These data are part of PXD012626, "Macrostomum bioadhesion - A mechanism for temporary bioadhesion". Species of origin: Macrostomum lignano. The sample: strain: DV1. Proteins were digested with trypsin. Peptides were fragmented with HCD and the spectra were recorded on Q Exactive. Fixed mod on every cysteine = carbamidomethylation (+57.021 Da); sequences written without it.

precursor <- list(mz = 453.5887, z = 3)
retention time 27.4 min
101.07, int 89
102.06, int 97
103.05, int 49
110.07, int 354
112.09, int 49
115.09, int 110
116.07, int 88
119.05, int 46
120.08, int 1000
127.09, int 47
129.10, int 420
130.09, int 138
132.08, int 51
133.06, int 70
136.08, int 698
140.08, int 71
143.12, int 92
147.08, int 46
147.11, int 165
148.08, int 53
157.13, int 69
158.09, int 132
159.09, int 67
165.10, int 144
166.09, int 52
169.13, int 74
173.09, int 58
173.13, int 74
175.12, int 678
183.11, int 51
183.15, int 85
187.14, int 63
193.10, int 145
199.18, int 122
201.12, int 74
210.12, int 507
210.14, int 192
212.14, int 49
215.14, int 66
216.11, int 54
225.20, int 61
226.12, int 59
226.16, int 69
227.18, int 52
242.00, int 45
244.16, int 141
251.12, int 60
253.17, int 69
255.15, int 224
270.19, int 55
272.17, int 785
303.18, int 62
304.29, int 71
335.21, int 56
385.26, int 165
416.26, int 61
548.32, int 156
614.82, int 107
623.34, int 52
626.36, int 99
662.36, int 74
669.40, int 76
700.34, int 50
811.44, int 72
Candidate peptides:
1) LLRENANYIPR: confident
Elemental formula: C60H99N19O17
Theoretical neutral mass: 1357.7466 Da
Mass error: -1.7 ppm
Bonds covered: 8 of 10
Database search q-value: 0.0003
Fragment matches:
immonium E 102.06
immonium R-NH3 112.09
immonium Y 136.08
y1-NH3+ 158.09
y1+ 175.12
a2+ 199.18
b2+ 227.18
y2-NH3+ 255.15
y2+ 272.17
y3+ 385.26
y4+ 548.32
y10-NH3++ 614.82
y10++ 623.34
b5+ 626.36
y5+ 662.36
b7+ 811.44